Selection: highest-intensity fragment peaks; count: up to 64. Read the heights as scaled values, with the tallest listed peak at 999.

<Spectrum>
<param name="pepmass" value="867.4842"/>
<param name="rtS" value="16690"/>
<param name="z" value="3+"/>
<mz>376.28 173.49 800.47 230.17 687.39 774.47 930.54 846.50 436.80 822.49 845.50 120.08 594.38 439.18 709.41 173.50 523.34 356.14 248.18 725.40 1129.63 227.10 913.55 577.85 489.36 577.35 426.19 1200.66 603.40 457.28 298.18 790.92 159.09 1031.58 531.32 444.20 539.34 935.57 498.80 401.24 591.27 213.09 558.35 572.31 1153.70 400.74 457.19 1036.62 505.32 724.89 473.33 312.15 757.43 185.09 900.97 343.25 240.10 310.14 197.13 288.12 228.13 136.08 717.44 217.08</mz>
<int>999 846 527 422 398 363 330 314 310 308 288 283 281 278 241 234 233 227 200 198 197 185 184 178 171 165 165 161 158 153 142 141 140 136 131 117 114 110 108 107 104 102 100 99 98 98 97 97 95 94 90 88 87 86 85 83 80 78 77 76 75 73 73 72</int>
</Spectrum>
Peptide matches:
* [TMT6plex]-LSQEILTDALQQWAGNNIK[TMT6plex] - confident, 99%
Theoretical neutral mass: 2599.4375 Da; Precursor mass error: -2.6 ppm; Intensity explained: 39%; Bonds covered: 14 of 18; Source protein: Small membrane A-kinase anchor protein (C15H2orf88, A0A8D0SAJ7); Location: 65-83; Taxon: Sus scrofa; Residues the ladder does not order: S2-Q3, T7-D8, L10-Q12
Fragment ions: 376.28 (y_1), 800.47 (b_5), 230.17 (tag ion), 687.39 (b_4), 774.47 (y_5), 846.50 (y_6 iso1), 845.50 (y_6), 1129.63 (b_8), 913.55 (b_6), 489.36 (y_2), 1200.66 (b_9), 603.40 (y_3), 159.09 (immonium W), 1031.58 (y_7), 558.35 (b_3), 757.43 (y_5-NH3), 343.25 (b_1), 288.12 (int. TDA), 717.44 (y_4)

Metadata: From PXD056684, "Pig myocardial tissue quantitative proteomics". The sample material stems from Sus scrofa domesticus. Experimental condition: strain: Large White; material: myocardial tissue. enzyme=trypsin. The instrument in this experiment was Orbitrap Fusion; ions were fragmented by HCD.